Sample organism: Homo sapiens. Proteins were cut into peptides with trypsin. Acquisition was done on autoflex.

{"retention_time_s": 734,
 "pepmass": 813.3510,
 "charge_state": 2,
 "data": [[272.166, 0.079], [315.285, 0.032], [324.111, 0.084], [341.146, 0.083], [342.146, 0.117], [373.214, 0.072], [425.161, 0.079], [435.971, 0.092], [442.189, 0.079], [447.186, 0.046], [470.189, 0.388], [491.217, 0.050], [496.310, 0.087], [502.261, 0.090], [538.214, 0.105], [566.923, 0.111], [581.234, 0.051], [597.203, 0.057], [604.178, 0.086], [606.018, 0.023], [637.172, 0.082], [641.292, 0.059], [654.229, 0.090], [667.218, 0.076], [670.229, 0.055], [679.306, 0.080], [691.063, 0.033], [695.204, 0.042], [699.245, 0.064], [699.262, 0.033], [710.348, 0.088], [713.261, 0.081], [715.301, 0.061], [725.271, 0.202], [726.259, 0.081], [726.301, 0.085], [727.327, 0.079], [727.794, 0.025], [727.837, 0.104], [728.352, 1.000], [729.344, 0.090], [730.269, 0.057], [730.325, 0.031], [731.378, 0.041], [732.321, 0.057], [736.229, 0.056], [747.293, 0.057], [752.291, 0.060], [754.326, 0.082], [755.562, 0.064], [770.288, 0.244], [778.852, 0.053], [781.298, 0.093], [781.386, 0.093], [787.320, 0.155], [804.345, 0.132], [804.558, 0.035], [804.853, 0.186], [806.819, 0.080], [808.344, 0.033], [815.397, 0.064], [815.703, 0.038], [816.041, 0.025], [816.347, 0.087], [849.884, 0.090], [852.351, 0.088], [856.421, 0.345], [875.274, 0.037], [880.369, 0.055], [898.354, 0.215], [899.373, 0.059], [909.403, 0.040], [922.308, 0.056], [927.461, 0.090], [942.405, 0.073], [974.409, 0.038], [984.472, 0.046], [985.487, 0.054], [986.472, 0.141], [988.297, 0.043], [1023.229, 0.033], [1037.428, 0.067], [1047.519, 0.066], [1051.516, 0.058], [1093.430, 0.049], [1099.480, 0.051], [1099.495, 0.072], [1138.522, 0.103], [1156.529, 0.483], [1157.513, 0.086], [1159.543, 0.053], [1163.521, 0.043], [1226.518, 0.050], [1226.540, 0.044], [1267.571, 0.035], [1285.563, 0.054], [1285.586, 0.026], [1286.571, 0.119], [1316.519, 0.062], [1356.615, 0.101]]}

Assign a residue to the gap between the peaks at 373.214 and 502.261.
The residue mass of glutamate (E) is 129.043, which matches the gap of 129.047.

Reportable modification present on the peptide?
Reportable modification: yes; carbamidomethylation on the N-terminus.

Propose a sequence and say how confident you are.
[Carbamidomethyl]-DPAEGDGAQPEETPR
ID confidence: 0.90
Close rivals: -

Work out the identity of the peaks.
341.146 -> b3, 373.214 -> y3, 470.189 -> b4, 502.261 -> y4, 699.262 -> b7, 710.348 -> y6-18, 727.327 -> y14(2+), 728.352 -> y6, 752.291 -> b8-18, 770.288 -> b8, 804.345 -> precursor-18(2+), 804.853 -> precursor-17(2+), 856.421 -> y7, 898.354 -> b9, 927.461 -> y8, 984.472 -> y9, 1099.495 -> y10, 1138.522 -> y11-18, 1156.529 -> y11, 1267.571 -> y12-18, 1285.563 -> y12, 1356.615 -> y13

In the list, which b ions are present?
b3, b4, b7, b8 and b9.

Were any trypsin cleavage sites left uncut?
Count: 0.

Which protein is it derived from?
Neutral alpha-glucosidase AB (GANAB, Q14697), residues 192 to 206.